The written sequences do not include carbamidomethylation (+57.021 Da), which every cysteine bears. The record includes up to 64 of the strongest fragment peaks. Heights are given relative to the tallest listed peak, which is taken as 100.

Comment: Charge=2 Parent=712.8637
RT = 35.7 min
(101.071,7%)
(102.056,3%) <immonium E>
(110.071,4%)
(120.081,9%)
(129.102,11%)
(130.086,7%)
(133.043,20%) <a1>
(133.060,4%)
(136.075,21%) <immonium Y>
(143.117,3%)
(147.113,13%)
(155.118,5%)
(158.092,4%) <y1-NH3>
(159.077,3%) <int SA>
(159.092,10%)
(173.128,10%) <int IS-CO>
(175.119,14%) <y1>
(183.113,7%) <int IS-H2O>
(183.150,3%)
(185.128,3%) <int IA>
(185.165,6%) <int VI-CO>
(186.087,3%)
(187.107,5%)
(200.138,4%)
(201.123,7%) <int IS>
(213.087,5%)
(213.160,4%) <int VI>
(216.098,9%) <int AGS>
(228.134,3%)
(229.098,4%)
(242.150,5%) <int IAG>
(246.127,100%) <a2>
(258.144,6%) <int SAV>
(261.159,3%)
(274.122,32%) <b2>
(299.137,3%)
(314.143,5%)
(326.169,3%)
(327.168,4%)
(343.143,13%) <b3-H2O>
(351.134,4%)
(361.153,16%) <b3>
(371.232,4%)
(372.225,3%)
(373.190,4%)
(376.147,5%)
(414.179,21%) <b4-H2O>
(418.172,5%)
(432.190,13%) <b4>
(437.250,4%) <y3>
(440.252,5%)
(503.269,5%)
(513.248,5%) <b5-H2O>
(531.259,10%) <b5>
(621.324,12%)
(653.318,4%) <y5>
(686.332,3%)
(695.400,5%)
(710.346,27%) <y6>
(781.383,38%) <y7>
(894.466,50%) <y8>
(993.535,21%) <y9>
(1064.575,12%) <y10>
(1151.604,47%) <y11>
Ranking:
* CISAVIAGSEYVR: secure
Modifications: only the fixed ones | Formula: C61H101N17O20S | Calculated monoisotopic mass: 1423.7129 Da | Mass error: -0.1 ppm | Intensity explained: 75% | Cleavages seen: 9 of 12 | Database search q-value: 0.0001 | Neutral mass: 1423.713 Da | Residues whose order the peaks leave open: C1-I2, S9-E10, Y11-V12

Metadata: Source organism: Arabidopsis thaliana. Sample details: material: anthers; time: flower stage 12-15; genotype: QQS overexpression (35S:QQS-GFP); extract: anti-GFP immunoprecipitation. Enzymatic digestion was performed using trypsin. Run on LTQ, fragmented with HCD.